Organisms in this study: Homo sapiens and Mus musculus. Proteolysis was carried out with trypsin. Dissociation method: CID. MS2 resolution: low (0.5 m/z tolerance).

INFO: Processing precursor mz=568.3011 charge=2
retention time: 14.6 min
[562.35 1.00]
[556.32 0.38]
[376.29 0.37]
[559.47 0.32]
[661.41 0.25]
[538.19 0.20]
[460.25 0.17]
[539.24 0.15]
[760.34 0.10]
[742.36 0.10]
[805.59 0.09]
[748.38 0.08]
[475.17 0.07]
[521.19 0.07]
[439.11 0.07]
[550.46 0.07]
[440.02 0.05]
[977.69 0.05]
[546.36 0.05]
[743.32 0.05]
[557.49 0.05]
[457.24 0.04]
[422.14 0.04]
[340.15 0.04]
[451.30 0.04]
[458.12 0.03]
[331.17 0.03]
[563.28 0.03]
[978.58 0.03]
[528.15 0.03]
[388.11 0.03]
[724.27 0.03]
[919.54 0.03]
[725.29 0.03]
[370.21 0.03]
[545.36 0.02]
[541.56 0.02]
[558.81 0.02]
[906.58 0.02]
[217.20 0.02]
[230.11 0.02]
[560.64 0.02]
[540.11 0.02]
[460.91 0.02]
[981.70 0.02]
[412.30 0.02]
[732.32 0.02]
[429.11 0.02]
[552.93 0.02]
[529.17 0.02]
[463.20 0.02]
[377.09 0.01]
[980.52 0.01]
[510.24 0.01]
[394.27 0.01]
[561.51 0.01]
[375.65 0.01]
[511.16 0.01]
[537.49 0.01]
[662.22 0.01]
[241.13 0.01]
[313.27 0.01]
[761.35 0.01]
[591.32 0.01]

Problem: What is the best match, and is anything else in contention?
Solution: {"SENGSVWK[TMT6plex]": "99%"}

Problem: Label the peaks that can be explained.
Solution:
376.29  y1
562.35  y2
661.41  y3
748.38  y4
805.59  y5
919.54  y6
460.25  y6 2+
217.20  b2
331.17  b3
388.11  b4
475.17  b5
760.34  b7
545.36  y2-NH3
370.21  b4-H2O
457.24  b5-H2O
556.32  b6-H2O
742.36  b7-H2O
559.47  prec-H2O 2+
377.09  y1 13C
557.49  b6-H2O 13C
563.28  y2 13C
662.22  y3 13C
761.35  b7 13C